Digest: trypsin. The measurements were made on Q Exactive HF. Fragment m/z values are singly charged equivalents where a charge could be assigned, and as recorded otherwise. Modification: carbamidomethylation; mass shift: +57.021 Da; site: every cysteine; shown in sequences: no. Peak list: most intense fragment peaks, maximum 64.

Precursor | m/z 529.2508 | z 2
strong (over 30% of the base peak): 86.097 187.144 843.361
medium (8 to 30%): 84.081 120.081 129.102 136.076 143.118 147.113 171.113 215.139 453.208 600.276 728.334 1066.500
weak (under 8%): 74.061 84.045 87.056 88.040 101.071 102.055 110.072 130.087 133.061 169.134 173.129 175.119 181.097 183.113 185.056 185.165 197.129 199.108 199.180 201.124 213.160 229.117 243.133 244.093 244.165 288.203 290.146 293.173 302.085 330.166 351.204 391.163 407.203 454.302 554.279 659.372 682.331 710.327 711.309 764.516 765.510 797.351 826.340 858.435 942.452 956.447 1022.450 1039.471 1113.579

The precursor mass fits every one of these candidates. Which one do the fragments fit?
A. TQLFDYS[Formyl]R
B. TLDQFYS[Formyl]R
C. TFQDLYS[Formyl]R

Candidate B, TLDQFYS[Formyl]R. The counts of b and y ions that match are 4 for A, 9 for B and 4 for C.

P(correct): 90%
Matched peaks:
74.061	a1
84.045	Imm-Q-NH3
86.097	Imm-L/I
88.040	Imm-D
101.071	Imm-Q
120.081	Imm-F
136.076	Imm-Y
175.119	y1
187.144	a2
197.129	b2-H2O
201.124	int. LD-CO
215.139	b2
229.117	int. LD
244.093	int. DQ
290.146	y2
330.166	b3
391.163	int. DQF
453.208	y3
600.276	y4
710.327	y5-H2O
711.309	y5-NH3
728.334	y5
826.340	y6-NH3
843.361	y6
956.447	y7